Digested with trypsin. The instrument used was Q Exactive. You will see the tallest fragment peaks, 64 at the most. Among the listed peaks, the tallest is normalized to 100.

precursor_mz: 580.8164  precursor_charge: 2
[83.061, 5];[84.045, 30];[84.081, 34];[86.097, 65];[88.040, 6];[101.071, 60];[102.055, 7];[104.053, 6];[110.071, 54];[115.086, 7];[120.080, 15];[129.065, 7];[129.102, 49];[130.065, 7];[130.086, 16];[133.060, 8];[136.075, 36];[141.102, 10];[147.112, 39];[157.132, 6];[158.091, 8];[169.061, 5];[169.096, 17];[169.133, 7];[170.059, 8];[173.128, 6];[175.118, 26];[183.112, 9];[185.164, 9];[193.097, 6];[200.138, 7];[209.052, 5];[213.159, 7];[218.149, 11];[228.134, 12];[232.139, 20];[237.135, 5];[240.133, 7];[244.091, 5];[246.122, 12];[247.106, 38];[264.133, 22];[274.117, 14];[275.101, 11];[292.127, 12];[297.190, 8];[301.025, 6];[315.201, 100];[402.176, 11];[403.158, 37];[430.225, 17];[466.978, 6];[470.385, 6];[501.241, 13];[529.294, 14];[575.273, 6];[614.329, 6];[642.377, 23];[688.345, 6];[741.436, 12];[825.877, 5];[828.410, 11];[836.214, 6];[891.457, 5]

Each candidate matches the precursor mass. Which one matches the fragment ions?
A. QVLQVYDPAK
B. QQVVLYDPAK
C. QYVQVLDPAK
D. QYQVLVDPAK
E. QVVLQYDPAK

D
Matched b and y fragment ions: 5 for A, 4 for B, 6 for C, 8 for D and 5 for E.

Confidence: 99%
Labelled peaks: 147.112: y1, 218.149: y2, 315.201: y3, 430.225: y4, 529.294: y5, 642.377: y6, 741.436: y7, 292.127: b2, 129.102: y1-H2O, 130.086: y1-NH3, 200.138: y2-H2O, 297.190: y3-H2O, 274.117: b2-H2O, 275.101: b2-NH3, 402.176: b3-H2O, 403.158: b3-NH3, 501.241: b4-H2O, 614.329: b5-H2O, 828.410: b7-H2O, 101.071: a1, 264.133: a2, 141.102: internal PA-CO, 169.096: internal PA, 185.164: internal VL-CO, 213.159: internal VL, 228.134: internal QV, 84.045: Imm-Q-NH3, 84.081: Imm-K-NH3, 86.097: Imm-L/I, 88.040: Imm-D, 136.075: Imm-Y